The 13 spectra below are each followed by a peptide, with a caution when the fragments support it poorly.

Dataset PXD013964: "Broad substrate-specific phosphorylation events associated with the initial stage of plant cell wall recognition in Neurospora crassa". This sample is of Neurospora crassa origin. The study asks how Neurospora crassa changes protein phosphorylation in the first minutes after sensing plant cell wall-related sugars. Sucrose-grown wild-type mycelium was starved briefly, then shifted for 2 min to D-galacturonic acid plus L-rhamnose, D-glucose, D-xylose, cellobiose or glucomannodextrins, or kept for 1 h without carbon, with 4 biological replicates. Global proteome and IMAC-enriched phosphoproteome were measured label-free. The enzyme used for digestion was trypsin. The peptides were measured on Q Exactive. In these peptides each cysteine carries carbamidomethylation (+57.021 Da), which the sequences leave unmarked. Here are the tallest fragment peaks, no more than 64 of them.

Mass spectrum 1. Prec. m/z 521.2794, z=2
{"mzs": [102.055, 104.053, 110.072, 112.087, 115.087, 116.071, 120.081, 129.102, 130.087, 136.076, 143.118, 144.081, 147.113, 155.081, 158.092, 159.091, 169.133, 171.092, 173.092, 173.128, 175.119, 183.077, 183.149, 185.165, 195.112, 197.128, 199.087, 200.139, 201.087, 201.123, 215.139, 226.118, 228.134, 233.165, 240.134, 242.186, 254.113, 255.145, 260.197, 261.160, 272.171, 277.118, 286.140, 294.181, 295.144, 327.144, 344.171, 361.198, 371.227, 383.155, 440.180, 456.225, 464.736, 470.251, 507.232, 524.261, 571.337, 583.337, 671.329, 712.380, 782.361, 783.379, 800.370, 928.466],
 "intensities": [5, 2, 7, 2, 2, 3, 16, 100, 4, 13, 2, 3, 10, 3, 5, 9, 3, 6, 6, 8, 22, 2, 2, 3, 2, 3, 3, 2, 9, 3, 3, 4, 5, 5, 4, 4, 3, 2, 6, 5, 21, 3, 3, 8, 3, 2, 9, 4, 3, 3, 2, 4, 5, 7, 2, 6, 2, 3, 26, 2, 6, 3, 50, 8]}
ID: IKEFYWR (confidence 99%)
Calculated mass: 1040.5444 Da
Peak assignments: {"y1": 175.119, "y2": 361.198, "y3": 524.261, "y4": 671.329, "y5": 800.370, "y6": 928.466, "y6 2+": 464.736, "b2": 242.186, "b3": 371.227, "y1-NH3": 158.092, "y2-NH3": 344.171, "y3-NH3": 507.232, "y5-H2O": 782.361, "y6-NH3 2+": 456.225, "EFY internal": 440.180, "E immonium": 102.055, "R-NH3 immonium": 112.087, "F immonium": 120.081, "Y immonium": 136.076, "W immonium": 159.091}

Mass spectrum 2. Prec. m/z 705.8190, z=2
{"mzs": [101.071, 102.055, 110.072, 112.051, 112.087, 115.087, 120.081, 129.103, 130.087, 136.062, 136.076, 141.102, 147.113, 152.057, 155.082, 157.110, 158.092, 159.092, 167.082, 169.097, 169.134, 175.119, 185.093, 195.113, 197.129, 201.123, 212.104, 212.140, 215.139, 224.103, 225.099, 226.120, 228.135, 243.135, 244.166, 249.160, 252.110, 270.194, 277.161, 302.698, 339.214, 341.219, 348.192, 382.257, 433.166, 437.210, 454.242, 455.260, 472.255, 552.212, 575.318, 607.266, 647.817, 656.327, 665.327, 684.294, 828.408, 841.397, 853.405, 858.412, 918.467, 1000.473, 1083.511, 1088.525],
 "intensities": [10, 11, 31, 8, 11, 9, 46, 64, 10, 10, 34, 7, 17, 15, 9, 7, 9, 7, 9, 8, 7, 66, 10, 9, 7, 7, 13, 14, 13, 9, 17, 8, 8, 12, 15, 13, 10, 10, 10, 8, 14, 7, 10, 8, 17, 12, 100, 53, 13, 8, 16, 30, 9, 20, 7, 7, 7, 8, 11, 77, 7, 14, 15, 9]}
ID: KTT(ph)FYDAVTER (confidence 90%); KT(ph)TFYDAVTER (confidence 5%)
These differ only in where the modification sits.
Calculated mass: 1409.6228 Da
Peak assignments (best match): {"y1": 175.119, "y5": 575.318, "y7": 853.405, "y8": 1000.473, "y1-H2O": 157.110, "y1-NH3": 158.092, "y9-H3PO4": 1083.511, "b2-H2O": 212.140, "E immonium": 102.055, "R-NH3 immonium": 112.087, "F immonium": 120.081, "Y immonium": 136.076}

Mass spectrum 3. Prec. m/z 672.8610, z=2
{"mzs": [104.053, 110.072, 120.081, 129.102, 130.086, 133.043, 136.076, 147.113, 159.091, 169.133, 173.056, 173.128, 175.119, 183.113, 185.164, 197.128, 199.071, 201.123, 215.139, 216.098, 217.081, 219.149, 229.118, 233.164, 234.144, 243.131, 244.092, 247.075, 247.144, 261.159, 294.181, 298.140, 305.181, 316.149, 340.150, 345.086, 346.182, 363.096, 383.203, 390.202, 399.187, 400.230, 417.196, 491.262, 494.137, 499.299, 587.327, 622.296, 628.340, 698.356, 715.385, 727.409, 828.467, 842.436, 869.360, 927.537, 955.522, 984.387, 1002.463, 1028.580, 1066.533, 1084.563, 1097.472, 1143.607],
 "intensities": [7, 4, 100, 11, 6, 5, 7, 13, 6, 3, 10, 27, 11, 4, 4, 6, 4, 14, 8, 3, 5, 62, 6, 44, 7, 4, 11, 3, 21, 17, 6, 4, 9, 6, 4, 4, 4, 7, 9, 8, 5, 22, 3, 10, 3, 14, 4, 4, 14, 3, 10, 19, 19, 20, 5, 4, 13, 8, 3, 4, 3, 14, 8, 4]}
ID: FIELDVEVPAGR (confidence 99%)
Calculated mass: 1343.7085 Da
Peak assignments: {"y1": 175.119, "y4": 400.230, "y5": 499.299, "y6": 628.340, "y7": 727.409, "y8": 842.436, "y9": 955.522, "y10": 1084.563, "b2": 261.159, "b3": 390.202, "y4-NH3": 383.203, "a2": 233.164, "VP-CO internal": 169.133, "VP internal": 197.128, "LD-CO internal": 201.123, "LD internal": 229.118, "F immonium": 120.081}

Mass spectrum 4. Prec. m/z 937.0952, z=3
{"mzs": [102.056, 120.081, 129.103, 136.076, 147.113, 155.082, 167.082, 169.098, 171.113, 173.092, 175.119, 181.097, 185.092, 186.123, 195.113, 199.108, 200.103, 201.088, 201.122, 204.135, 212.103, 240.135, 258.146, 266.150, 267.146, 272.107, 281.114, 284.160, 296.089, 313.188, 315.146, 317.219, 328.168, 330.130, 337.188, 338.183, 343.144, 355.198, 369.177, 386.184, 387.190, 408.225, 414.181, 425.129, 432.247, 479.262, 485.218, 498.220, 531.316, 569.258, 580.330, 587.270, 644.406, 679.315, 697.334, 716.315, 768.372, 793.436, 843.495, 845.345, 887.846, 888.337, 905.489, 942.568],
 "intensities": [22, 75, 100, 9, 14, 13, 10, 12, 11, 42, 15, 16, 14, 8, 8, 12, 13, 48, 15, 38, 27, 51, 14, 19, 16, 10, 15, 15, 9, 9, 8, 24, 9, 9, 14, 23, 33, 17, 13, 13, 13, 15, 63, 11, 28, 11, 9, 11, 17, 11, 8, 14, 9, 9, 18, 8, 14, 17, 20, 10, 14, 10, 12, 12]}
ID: AAS(ph)MAPSVAPTFSTTDT(ph)AVAQIVDIGK (confidence 25%); AAS(ph)MAPSVAPTFSTT(ph)DTAVAQIVDIGK (confidence 15%); AAS(ph)MAPSVAPTFS(ph)TTDTAVAQIVDIGK (confidence 15%); AAS(ph)MAPSVAPTFST(ph)TDTAVAQIVDIGK (confidence 15%)
These differ only in where the modification sits.
Peak assignments (best match): {"y1": 147.113, "y2": 204.135, "y3": 317.219, "y4": 432.247, "y5": 531.316, "y6": 644.406, "y8": 843.495, "y9": 942.568, "y1-H2O": 129.103, "y2-H2O": 186.123, "b3-H3PO4": 212.103, "b4-H3PO4": 343.144, "b5-H3PO4": 414.181, "b8-H3PO4": 697.334, "b9-H3PO4": 768.372, "SVA-H2O internal": 240.135, "SVA internal": 258.146, "PSV-H2O internal": 266.150, "PSV internal": 284.160, "AQI internal": 313.188, "APSV internal": 355.198, "F immonium": 120.081}

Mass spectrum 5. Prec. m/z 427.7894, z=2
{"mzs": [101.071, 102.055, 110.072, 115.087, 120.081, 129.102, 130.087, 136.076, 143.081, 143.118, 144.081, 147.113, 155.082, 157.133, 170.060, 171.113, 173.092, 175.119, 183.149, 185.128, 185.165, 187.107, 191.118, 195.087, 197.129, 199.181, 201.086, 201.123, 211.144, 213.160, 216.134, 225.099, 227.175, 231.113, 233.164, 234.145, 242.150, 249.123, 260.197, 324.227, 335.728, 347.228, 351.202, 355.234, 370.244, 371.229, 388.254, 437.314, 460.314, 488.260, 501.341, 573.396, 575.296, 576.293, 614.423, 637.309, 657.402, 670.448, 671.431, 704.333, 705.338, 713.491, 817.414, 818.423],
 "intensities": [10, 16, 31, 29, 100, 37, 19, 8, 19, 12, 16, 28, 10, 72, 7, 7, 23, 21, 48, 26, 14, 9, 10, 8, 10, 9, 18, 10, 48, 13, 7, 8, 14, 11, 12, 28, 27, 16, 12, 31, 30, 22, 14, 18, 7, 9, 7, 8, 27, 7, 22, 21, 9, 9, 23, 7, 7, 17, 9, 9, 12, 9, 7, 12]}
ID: LAPLILSK (confidence 99%)
Calculated mass: 853.5637 Da
Peak assignments: {"y1": 147.113, "y2": 234.145, "y3": 347.228, "y4": 460.314, "y5": 573.396, "y6": 670.448, "y6 2+": 335.728, "b2": 185.128, "y1-H2O": 129.102, "y1-NH3": 130.087, "y2-H2O": 216.134, "a2": 157.133, "PLI internal": 324.227, "PLIL internal": 437.314}

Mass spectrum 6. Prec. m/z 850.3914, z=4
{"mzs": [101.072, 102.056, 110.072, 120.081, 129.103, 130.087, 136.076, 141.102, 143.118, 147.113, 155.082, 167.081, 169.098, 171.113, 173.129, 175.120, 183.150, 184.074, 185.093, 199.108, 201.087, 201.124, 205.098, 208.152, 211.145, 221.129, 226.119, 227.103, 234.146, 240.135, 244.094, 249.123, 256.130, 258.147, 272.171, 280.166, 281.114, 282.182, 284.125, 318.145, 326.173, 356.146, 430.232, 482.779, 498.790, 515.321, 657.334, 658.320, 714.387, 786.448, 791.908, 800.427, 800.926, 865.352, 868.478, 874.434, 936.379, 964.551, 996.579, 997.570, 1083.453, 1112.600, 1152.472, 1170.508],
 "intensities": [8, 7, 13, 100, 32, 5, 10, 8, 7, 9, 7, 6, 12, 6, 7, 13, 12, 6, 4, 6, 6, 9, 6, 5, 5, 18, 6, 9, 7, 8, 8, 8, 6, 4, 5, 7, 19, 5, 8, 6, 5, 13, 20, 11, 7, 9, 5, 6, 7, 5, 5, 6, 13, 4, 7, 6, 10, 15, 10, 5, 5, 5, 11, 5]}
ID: KPALEDEDS(ph)DVEFQDAPEEPIPPTPKPEAK (confidence 45%)
Peak assignments: {"y1": 147.113, "y9": 964.551, "y9 2+": 482.779, "y15 2+": 800.926, "y1-H2O": 129.103, "y1-NH3": 130.087, "y2-NH3": 201.124, "b3-NH3": 280.166, "b20-H2O 2+": 1152.472, "PAL internal": 282.182, "DAP internal": 284.125, "PEE internal": 356.146, "Q immonium": 101.072, "E immonium": 102.056, "F immonium": 120.081}

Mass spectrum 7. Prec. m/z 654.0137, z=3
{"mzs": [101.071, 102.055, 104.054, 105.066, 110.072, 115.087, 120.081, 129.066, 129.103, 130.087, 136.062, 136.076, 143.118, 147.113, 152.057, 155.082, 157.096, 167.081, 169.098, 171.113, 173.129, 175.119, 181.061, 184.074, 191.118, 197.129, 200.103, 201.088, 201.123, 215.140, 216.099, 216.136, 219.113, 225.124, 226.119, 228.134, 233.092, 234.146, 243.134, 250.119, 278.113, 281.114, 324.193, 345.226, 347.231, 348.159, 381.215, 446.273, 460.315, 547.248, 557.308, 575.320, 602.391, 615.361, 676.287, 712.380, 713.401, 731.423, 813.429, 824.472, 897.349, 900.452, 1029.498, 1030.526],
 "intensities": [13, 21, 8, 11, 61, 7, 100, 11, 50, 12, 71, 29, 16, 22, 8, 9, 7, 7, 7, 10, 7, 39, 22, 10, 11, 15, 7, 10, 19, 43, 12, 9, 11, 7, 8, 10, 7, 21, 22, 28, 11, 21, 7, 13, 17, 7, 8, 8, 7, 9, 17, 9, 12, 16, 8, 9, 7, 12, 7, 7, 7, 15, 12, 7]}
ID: EIVGAASSSQADLEAAILSK (confidence 90%)
Calculated mass: 1959.0161 Da
Peak assignments: {"y1": 147.113, "y2": 234.146, "y3": 347.231, "y4": 460.315, "y6": 602.391, "b2": 243.134, "y1-H2O": 129.103, "y1-NH3": 130.087, "y2-H2O": 216.136, "b2-H2O": 225.124, "b3-H2O": 324.193, "b4-H2O": 381.215, "a1": 102.055, "a2": 215.140, "GAA internal": 200.103, "VGA internal": 228.134, "Q immonium": 101.071}

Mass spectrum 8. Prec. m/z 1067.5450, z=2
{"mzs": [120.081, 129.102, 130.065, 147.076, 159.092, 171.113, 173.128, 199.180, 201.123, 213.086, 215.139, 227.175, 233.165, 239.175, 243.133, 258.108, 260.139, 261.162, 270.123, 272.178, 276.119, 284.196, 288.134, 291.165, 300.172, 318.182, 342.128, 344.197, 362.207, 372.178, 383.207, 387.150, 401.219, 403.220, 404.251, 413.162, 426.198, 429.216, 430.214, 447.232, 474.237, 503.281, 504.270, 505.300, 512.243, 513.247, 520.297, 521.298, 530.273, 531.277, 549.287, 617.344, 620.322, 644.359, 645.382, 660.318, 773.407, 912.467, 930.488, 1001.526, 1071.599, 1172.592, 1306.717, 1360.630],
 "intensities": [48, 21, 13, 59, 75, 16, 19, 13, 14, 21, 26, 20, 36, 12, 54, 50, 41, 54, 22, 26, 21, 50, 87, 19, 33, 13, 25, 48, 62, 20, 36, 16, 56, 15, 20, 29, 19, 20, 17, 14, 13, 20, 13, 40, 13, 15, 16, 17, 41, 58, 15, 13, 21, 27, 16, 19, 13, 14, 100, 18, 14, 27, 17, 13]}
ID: GLILETFGMGNAPGGVDGSLTK (confidence 90%)
Calculated mass: 2133.0776 Da
Peak assignments: {"y5": 505.300, "y6": 620.322, "y10": 930.488, "y11": 1001.526, "y13": 1172.592, "b2": 171.113, "b3": 284.196, "y1-H2O": 129.102, "y10-H2O": 912.467, "y12-H2O 2+": 549.287, "F immonium": 120.081}

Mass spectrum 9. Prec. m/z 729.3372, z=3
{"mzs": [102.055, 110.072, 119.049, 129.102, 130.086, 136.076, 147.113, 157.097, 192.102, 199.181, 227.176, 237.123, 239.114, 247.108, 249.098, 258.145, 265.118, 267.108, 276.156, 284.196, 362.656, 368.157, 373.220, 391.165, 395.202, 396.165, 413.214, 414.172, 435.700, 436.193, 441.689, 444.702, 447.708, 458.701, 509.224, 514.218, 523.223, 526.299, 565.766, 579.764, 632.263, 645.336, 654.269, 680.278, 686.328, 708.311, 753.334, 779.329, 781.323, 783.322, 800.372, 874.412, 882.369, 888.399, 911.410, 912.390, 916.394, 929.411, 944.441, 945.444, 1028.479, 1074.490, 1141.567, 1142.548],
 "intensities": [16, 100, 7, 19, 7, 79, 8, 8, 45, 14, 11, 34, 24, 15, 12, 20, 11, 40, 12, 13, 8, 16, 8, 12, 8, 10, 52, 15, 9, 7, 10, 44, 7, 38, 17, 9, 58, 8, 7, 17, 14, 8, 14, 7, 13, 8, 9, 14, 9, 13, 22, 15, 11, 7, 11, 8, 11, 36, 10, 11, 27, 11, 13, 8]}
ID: YTTHEFHELVENCIHEK (confidence 99%)
Calculated mass: 2184.9899 Da
Peak assignments: {"y1": 147.113, "y2": 276.156, "y3": 413.214, "y4": 526.299, "y5": 686.328, "y6": 800.372, "y7": 929.411, "y8": 1028.479, "y9": 1141.567, "b2": 265.118, "b5": 632.263, "b6": 779.329, "b7": 916.394, "b7 2+": 458.701, "b8 2+": 523.223, "b9 2+": 579.764, "y1-H2O": 129.102, "y1-NH3": 130.086, "y2-H2O": 258.145, "y3-H2O": 395.202, "y7-H2O": 911.410, "y7-NH3": 912.390, "b2-H2O": 247.108, "b8-H2O 2+": 514.218, "a2": 237.123, "a7": 888.399, "TH internal": 239.114, "HE-H2O internal": 249.098, "HE internal": 267.108, "THE internal": 368.157, "E immonium": 102.055, "H immonium": 110.072, "Y immonium": 136.076}

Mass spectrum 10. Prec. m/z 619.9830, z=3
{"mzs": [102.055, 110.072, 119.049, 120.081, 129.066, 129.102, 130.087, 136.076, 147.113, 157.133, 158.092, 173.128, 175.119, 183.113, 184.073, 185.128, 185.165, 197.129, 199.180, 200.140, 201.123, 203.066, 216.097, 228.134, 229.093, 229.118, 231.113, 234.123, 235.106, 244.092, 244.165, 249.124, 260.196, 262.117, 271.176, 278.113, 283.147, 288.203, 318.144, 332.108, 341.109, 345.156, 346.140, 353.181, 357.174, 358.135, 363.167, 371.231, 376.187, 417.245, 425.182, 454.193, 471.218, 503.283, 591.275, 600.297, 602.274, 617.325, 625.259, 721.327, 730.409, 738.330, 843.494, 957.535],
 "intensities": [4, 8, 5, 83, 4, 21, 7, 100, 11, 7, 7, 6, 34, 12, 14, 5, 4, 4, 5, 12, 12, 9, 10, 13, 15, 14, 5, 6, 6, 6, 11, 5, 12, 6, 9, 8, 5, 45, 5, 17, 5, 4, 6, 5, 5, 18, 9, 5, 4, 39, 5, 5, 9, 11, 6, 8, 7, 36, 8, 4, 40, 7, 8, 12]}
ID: IDFTNFYNIINNELK (confidence 99%)
Calculated mass: 1856.9309 Da
Peak assignments: {"y1": 147.113, "y2": 260.196, "y4": 503.283, "y5": 617.325, "y6": 730.409, "y7": 843.494, "y8": 957.535, "b2": 229.118, "b3": 376.187, "b5": 591.275, "y1-H2O": 129.102, "y1-NH3": 130.087, "y3-H2O": 371.231, "y5-NH3": 600.297, "a2": 201.123, "NI-CO internal": 200.140, "TN internal": 216.097, "NI internal": 228.134, "NN internal": 229.093, "FT-H2O internal": 231.113, "NF-CO internal": 234.123, "NE internal": 244.092, "FT internal": 249.124, "NF internal": 262.117, "YN internal": 278.113, "FTN-H2O internal": 345.156, "NEL internal": 357.174, "NNE internal": 358.135, "FTN internal": 363.167, "NFY internal": 425.182, "INNE internal": 471.218, "E immonium": 102.055, "F immonium": 120.081, "Y immonium": 136.076}

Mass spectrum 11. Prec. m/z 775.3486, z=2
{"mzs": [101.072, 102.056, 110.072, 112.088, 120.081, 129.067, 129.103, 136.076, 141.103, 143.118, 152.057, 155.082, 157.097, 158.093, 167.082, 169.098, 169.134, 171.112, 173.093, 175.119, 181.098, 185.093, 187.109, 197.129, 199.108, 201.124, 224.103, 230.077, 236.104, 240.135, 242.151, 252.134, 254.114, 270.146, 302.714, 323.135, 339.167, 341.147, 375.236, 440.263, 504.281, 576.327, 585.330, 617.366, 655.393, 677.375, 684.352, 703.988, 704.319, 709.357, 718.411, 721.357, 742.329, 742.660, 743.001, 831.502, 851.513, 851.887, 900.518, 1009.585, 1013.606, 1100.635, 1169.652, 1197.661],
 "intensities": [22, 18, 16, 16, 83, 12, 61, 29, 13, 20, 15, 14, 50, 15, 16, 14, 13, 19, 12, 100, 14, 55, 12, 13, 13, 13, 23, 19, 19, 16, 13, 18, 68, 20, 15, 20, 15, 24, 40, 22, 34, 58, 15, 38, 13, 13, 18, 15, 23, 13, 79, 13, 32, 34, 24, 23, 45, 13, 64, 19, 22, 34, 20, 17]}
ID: SPS(ph)SLS(ph)LTLESLR (confidence 60%); S(ph)PSSLS(ph)LTLESLR (confidence 40%)
These differ only in where the modification sits.
Peak assignments (best match): {"y1": 175.119, "y3": 375.236, "y4": 504.281, "y5": 617.366, "y6": 718.411, "y7": 831.502, "b2": 185.093, "y1-NH3": 158.093, "y8-H3PO4": 900.518, "y9-H3PO4": 1013.606, "y10-H3PO4": 1100.635, "b2-H2O": 167.082, "b3-H3PO4": 254.114, "b4-H3PO4": 341.147, "a2": 157.097, "E immonium": 102.056, "R-NH3 immonium": 112.088}

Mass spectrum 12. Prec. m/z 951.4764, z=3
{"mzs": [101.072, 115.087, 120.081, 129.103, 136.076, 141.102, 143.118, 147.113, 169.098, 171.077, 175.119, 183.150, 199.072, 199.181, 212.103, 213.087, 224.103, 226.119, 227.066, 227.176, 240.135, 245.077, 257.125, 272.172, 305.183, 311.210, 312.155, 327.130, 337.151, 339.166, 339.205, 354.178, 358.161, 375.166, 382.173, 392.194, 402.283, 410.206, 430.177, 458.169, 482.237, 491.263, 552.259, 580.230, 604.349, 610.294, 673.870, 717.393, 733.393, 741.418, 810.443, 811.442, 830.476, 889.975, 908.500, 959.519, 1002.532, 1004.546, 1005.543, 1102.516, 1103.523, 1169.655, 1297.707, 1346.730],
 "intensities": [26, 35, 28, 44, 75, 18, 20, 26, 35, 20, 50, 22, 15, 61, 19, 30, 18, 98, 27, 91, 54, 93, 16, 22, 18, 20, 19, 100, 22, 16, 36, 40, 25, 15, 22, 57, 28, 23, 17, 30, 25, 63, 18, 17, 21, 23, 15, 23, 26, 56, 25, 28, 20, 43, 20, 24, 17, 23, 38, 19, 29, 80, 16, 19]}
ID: ST(ph)PAAVIEPQPQQQQPIELAEDVKR (confidence 55%); S(ph)TPAAVIEPQPQQQQPIELAEDVKR (confidence 40%)
These differ only in where the modification sits.
Peak assignments (best match): {"y1": 175.119, "y3": 402.283, "y6": 717.393, "y7": 830.476, "y8": 959.519, "y10": 1169.655, "y11": 1297.707, "y15 2+": 889.975, "y17 2+": 1002.532, "b2-H3PO4": 171.077, "b4-H3PO4": 339.166, "b5-H3PO4": 410.206, "Q immonium": 101.072}

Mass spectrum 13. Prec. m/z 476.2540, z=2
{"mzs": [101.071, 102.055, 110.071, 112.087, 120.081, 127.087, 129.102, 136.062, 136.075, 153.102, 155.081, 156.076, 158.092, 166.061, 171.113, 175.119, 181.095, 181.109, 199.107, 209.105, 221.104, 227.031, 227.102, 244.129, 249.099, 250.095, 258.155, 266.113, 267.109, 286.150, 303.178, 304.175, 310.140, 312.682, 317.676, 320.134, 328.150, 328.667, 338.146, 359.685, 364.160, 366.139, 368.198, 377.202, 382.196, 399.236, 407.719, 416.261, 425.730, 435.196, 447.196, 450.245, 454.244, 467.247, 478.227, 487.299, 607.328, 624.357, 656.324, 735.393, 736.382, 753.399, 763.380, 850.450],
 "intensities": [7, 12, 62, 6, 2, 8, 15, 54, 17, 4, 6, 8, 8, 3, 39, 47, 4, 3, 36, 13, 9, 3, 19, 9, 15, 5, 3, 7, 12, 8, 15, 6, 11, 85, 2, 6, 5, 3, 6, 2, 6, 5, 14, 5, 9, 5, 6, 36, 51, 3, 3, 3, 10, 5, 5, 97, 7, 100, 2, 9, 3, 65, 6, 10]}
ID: TPEHALQR (confidence 99%)
Calculated mass: 950.4934 Da
Peak assignments: {"y1": 175.119, "y2": 303.178, "y3": 416.261, "y4": 487.299, "y5": 624.357, "y5 2+": 312.682, "y6": 753.399, "y6 2+": 377.202, "y7": 850.450, "y7 2+": 425.730, "b2": 199.107, "b3": 328.150, "y1-NH3": 158.092, "y2-NH3": 286.150, "y3-NH3": 399.236, "y5-NH3": 607.328, "y6-H2O": 735.393, "y6-H2O 2+": 368.198, "b2-H2O": 181.095, "b3-H2O": 310.140, "b4-H2O": 447.196, "a2": 171.113, "parent-H2O 2+": 467.247, "HA-CO internal": 181.109, "HA internal": 209.105, "PE internal": 227.102, "EH-H2O internal": 249.099, "EH internal": 267.109, "EHA-H2O internal": 320.134, "EHA internal": 338.146, "PEH internal": 364.160, "PEHA internal": 435.196, "HALQ internal": 450.245, "Q immonium": 101.071, "E immonium": 102.055, "H immonium": 110.071, "R-NH3 immonium": 112.087}